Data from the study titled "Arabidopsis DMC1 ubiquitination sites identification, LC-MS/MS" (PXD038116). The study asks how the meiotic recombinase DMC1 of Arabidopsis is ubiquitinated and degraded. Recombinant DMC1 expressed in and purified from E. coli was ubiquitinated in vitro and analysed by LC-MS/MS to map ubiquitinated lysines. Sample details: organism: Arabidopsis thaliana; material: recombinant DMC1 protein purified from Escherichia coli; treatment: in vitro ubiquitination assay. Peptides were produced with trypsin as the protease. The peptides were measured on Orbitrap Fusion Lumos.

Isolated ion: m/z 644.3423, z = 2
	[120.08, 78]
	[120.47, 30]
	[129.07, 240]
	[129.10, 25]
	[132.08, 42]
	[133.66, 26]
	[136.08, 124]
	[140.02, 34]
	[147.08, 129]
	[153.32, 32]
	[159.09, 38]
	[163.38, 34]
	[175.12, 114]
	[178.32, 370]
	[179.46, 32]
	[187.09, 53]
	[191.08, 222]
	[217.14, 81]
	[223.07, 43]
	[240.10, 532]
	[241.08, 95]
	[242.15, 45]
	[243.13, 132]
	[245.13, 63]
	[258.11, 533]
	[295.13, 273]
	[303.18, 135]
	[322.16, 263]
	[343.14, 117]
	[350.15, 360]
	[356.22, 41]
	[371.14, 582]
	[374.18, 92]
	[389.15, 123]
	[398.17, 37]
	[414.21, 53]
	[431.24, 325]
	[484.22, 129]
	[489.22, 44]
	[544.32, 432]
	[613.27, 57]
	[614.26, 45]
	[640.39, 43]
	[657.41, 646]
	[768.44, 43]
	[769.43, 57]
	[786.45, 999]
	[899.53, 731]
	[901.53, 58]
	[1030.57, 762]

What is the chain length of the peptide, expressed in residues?
It has 10 residues.

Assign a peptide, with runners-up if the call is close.
EQMLELLQQR (confidence 0.99)

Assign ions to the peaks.
175.12 [y1]; 217.14 [internal ML-CO]; 240.10 [b2-H2O]; 241.08 [b2-NH3]; 242.15 [internal LQ]; 243.13 [internal LE]; 245.13 [internal ML]; 258.11 [b2]; 303.18 [y2]; 356.22 [internal LEL]; 371.14 [b3-H2O]; 374.18 [internal MLE]; 389.15 [b3]; 414.21 [y3-NH3]; 431.24 [y3]; 484.22 [b4-H2O]; 544.32 [y4]; 613.27 [b5-H2O]; 657.41 [y5]; 768.44 [y6-H2O]; 769.43 [y6-NH3]; 786.45 [y6]; 899.53 [y7]; 1030.57 [y8]

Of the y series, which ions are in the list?
y1, y2, y3, y4, y5, y6, y7 and y8.

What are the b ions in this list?
b2 and b3.

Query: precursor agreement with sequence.
Calculated m/z: 644.3399; error: +3.7 ppm.